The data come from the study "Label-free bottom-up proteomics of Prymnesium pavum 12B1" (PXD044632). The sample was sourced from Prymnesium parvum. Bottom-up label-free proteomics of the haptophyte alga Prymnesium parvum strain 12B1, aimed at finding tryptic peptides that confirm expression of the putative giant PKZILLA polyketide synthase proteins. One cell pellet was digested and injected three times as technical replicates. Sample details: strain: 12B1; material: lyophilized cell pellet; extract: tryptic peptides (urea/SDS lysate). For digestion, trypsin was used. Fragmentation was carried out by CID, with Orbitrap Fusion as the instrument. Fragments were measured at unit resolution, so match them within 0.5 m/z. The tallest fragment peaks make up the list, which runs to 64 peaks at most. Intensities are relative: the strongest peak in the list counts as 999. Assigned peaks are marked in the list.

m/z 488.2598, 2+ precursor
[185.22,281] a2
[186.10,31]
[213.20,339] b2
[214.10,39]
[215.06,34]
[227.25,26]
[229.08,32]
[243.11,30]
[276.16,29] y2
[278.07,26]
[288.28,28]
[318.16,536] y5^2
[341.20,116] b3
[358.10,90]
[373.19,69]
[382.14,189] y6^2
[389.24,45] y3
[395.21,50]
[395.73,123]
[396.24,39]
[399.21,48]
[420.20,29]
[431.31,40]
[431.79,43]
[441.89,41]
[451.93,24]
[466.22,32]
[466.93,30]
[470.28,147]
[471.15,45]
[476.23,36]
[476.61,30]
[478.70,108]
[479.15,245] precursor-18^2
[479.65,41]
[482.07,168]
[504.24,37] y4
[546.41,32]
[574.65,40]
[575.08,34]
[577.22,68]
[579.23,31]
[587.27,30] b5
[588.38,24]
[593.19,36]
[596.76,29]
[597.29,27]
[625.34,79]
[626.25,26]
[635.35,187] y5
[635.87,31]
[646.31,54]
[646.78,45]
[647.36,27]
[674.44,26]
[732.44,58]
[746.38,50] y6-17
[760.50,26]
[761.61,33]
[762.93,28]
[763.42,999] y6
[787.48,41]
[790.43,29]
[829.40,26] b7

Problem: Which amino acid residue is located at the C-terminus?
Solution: Lysine (K).

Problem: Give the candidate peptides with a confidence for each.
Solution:
#1 LVQMDIEK (prob. 99%)

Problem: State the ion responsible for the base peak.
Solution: That's y6 at m/z 763.42, in other words the last 6 residues (QMDIEK), charge 1+.

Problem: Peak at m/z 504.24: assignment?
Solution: That's y4 at m/z 504.24, in other words the last 4 residues (DIEK), charge 1+.

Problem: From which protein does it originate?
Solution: NAD(+) ADP-ribosyltransferase (AB1Y20_005782, A0AB34J1Z4), residues 142 to 149.

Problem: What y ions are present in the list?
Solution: y2, y3, y4, y5 and y6.